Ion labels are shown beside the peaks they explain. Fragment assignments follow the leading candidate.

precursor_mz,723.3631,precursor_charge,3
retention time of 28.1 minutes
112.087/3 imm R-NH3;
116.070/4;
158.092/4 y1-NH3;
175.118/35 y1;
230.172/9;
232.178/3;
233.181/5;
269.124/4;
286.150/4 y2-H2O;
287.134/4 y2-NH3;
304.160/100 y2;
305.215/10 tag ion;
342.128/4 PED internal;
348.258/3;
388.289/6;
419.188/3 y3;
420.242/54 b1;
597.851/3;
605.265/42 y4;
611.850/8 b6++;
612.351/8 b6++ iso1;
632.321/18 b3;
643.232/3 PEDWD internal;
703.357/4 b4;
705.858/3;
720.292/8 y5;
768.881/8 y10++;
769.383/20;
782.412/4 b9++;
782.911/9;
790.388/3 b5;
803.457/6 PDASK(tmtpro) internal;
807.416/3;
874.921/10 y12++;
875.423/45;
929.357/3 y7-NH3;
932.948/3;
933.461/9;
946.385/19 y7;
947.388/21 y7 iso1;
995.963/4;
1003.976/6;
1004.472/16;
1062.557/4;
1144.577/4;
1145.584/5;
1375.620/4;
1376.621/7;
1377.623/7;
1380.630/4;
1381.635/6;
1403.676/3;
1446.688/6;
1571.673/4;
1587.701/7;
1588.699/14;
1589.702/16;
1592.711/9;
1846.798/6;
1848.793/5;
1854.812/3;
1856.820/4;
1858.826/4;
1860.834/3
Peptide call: (tmtpro)-DPDASK(tmtpro)PEDWDER
Confidence: 0.99
Also possible: none
Modified residues: a TMTpro tag on the N-terminus and a TMTpro tag on K6; Error: -0.2 ppm; Cleavages seen: 10 of 12; Taxon: Homo sapiens; Order not shown by the fragments: P2-D3, P7-E8

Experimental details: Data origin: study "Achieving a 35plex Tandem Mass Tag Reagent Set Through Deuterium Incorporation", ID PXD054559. This one is from Homo sapiens. The sample: material: cells. Peptides were produced with trypsin as the protease. Fragmentation: HCD.